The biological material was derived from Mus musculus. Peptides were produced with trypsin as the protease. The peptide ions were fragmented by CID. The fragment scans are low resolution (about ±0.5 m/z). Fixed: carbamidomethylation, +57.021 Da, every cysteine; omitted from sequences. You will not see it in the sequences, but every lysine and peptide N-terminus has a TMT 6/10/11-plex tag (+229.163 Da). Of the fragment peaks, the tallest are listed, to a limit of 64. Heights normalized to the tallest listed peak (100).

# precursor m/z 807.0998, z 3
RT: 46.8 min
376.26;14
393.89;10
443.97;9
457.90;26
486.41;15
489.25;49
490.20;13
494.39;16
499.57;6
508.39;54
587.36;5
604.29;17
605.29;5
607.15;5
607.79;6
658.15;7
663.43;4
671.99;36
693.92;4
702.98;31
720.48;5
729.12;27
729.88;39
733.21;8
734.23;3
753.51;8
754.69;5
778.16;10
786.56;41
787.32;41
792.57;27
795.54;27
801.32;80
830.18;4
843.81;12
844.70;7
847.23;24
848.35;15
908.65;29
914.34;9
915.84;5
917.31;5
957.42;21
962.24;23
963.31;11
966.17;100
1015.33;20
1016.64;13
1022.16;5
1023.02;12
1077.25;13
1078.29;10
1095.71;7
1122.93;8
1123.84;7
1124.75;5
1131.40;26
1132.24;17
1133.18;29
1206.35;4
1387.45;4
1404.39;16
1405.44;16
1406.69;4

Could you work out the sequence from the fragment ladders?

In neutral form, the 3+ precursor at m/z 807.0998 has a mass of 2418.278 Da.

y ladder as read from the C-terminus, with water plus a proton (19.018) as the base:
y1 376.26: +357.24 = K(+229.16)
y2 489.25: +112.99 = L/I
y3 604.29: +115.04 = D
y4 733.21: +128.92 = E
y5 847.23: +114.02 = N
y6 962.24: +115.01 = D
y7 1077.25: +115.01 = D
y8 1206.35: +129.10 = E
y10 1404.39: +198.04 = a gap that may be P + T, or V + V (this step gives no order)
Final y -> MH+: 1014.89 = a stretch of undetermined residues

b series (read from the N-terminus; start 1.007, a proton):
b1 587.36: +586.35 = K(+229.16) with the terminal +229.16
b2 658.15: +70.79 = A
b4 914.34: +256.19 = maybe Q + Q
b5 1015.33: +100.99 = T

That gives KA{256.19}T{198.04}EDDNEDLK; these steps do not settle the rest. Each L may be isoleucine.

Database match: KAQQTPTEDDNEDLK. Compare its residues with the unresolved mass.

- QQ: calculated 256.117, observed 256.19
- PT: calculated 198.100, observed 198.04
Its calculated mass is 2418.285 Da, and the precursor gives 2418.278.

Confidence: 0.99
Interpreted peaks: 376.26: y1, 489.25: y2, 604.29: y3, 733.21: y4, 847.23: y5, 962.24: y6, 1077.25: y7, 1206.35: y8, 1404.39: y10, 702.98: y10++, 753.51: y11++, 587.36: b1, 658.15: b2, 393.89: b3++, 914.34: b4, 457.90: b4++, 1015.33: b5, 508.39: b5++, 607.15: b7++, 671.99: b8++, 729.88: b9++, 843.81: b11++, 966.17: b13++, 1022.16: b14++, 830.18: y5-NH3, 1387.45: y10-NH3, 778.16: b10-NH3++ or b10-H2O++, 786.56: b10++ or b3, 801.32: prec-H2O+++, 490.20: y2 isotope, 605.29: y3 isotope, 734.23: y4 isotope, 848.35: y5 isotope, 963.31: y6 isotope, 1078.29: y7 isotope, 1405.44: y10 isotope